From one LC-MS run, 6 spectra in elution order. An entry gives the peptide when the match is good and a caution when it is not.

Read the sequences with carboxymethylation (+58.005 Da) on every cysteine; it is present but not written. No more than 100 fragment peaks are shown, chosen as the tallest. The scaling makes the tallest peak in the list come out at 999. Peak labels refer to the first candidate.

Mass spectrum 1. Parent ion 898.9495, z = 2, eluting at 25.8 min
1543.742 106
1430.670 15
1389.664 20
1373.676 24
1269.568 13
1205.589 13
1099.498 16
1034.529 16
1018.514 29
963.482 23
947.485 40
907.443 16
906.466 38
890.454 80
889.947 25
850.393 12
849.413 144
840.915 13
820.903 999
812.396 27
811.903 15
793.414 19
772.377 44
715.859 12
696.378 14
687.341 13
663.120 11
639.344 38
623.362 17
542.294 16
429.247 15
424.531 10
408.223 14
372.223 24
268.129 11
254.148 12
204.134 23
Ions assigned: 204.134 -> y2 +GK, 372.223 -> y4 +PA, 429.247 -> y5 +G, 542.294 -> y6 +P[Oxidation], 639.344 -> y7 +P, 906.466 -> y10 +PP[Oxidation]G, 963.482 -> y11 +G, 1034.529 -> y12 +A, 1205.589 -> y14 +GN, 1389.664 -> y16 +PS, 1543.742 -> y18 +PG, 772.377 -> y18(2+), 820.903 -> y19(2+) +P, 849.413 -> y20(2+) +G, 254.148 -> b3 +VGP, 408.223 -> b5 +PG, 811.903 -> y19-H2O(2+), 812.396 -> y19-NH3(2+), 889.947 -> parent-H2O(2+), 268.129 -> int. GPP[Oxidation]
What it could be:
1) VGPPGPSGNAGPP[Oxidation]GPP[Oxidation]GPAGK (confidence 0.35)
2) VGPPGPSGNAGP[Oxidation]PGPP[Oxidation]GPAGK (confidence 0.30)
3) VGPP[Oxidation]GPSGNAGPPGPP[Oxidation]GPAGK (confidence 0.10)
4) something else (confidence 0.25)

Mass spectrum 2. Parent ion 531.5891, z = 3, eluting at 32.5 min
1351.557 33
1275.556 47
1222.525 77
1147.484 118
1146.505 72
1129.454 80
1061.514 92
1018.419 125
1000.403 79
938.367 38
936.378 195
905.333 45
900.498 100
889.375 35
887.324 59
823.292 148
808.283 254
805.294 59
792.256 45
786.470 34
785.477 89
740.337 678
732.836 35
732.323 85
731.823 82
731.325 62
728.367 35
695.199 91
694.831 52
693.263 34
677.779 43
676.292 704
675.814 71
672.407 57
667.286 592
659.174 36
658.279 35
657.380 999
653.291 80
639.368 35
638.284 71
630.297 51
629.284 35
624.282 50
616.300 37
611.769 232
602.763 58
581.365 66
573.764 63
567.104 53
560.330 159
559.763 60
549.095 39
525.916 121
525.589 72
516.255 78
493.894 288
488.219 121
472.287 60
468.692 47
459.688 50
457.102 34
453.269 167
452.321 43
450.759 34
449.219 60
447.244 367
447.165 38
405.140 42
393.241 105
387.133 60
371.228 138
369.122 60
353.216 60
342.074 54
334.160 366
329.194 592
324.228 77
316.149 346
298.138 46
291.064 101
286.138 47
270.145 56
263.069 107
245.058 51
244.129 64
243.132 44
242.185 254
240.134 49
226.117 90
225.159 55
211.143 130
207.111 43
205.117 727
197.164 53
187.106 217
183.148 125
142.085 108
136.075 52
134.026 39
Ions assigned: none made
What it could be: unidentified

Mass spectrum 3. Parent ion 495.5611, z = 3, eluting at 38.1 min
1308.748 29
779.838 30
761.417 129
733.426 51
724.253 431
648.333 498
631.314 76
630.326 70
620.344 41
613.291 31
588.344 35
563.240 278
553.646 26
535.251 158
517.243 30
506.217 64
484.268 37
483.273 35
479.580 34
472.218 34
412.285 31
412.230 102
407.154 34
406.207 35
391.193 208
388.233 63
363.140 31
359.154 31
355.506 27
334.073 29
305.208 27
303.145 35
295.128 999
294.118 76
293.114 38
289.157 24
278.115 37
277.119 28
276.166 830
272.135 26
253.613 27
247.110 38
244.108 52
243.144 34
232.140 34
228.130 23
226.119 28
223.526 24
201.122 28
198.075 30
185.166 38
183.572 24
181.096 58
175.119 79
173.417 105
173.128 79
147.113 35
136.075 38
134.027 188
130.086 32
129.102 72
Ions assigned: 175.119 -> y1 +R, 276.166 -> y2 +T, 391.193 -> y3 +N[Deamidated], 506.217 -> y4 +D, 253.613 -> y4(2+), 563.240 -> y5 +G, 724.253 -> y6 +C, 243.144 -> b2 +KN, 406.207 -> b3 +Y, 535.251 -> b4 +E, 648.333 -> b5 +L, 761.417 -> b6 +L, 226.119 -> b2-NH3, 517.243 -> b4-H2O, 630.326 -> b5-H2O, 733.426 -> a6, 278.115 -> int. NY, 293.114 -> int. YE, 407.154 -> int. NYE, 136.075 -> Y immonium
What it could be:
1) KNYELLCGDN[Deamidated]TR (confidence 0.99)
Modifications: deamidation on N10; Molecular formula: C61H97N17O24S; Protein match: Serotransferrin (TF, Q29443); Residues the ladder does not order: K1-N2

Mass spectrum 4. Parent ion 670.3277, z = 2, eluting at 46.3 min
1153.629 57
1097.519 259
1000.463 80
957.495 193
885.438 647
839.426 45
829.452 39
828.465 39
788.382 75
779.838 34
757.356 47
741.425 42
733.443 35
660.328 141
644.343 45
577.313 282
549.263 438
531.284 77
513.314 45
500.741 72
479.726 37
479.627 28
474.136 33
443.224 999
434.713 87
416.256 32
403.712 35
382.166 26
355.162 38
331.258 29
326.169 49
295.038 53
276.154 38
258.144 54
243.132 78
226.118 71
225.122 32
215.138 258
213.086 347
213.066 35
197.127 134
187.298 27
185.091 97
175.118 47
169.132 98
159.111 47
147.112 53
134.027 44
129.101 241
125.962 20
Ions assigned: 175.118 -> y1 +R, 416.256 -> y3 +IQ, 531.284 -> y4 +S[Formyl], 660.328 -> y5 +E, 788.382 -> y6 +Q, 885.438 -> y7 +P, 443.224 -> y7(2+), 1000.463 -> y8 +D, 500.741 -> y8(2+), 1097.519 -> y9 +P, 549.263 -> y9(2+), 243.132 -> b2 +EL, 434.713 -> y7-NH3(2+), 225.122 -> b2-H2O, 215.138 -> a2, 185.091 -> int. PD-CO, 213.086 -> int. PD, 226.118 -> int. PQ, 326.169 -> int. LPD, 355.162 -> int. PQE
What it could be:
1) ELPDPQES[Formyl]IQR (confidence 0.90)
Modifications: formylation on S8; Molecular formula: C56H90N16O22; Protein match: Serotransferrin (TF, Q29443); Residues the ladder does not order: E1-L2, I9-Q10

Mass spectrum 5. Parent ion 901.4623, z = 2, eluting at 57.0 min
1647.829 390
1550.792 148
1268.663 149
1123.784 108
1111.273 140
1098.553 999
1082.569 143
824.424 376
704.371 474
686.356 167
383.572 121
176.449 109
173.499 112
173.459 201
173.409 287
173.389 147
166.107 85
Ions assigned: 1098.553 -> y12, 1268.663 -> y14 +GL, 1550.792 -> y17 +GPQ, 1647.829 -> y18 +P, 824.424 -> y18(2+), 704.371 -> b8, 686.356 -> b8-H2O, 1082.569 -> b13-NH3
What it could be:
1) GPPGPQGLPGLAGTAGEP[Oxidation]GR (confidence 0.20)
2) GPPGPQGLP[Oxidation]GLAGTAGEPGR (confidence 0.15)
3) something else (confidence 0.65)

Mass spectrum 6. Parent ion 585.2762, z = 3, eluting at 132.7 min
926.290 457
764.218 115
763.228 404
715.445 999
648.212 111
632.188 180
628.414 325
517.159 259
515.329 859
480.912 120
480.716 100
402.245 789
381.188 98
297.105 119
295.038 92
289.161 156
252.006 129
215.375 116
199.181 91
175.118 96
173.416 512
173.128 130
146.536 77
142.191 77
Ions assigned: 175.118 -> y1 +R, 289.161 -> y2 +N, 402.245 -> y3 +L, 515.329 -> y4 +I, 628.414 -> y5 +L, 715.445 -> y6 +S, 763.228 -> b6, 926.290 -> b7 +Y
What it could be:
1) [Formyl]-MPCTEDYLSLILNR (confidence 0.75)
2) MPCT[Formyl]EDYLSLILNR (confidence 0.15)
3) something else (confidence 0.10)
Protein match: Albumin (ALB, P02769)

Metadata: Organism of origin: Homo sapiens. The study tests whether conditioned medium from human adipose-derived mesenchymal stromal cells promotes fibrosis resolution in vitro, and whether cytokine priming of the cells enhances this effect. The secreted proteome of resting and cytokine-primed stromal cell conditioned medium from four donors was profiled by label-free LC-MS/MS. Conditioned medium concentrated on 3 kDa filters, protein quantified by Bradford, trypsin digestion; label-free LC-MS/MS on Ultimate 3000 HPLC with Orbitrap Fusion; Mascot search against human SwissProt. Proteolysis: trypsin. The experiment used Orbitrap Fusion as its mass spectrometer.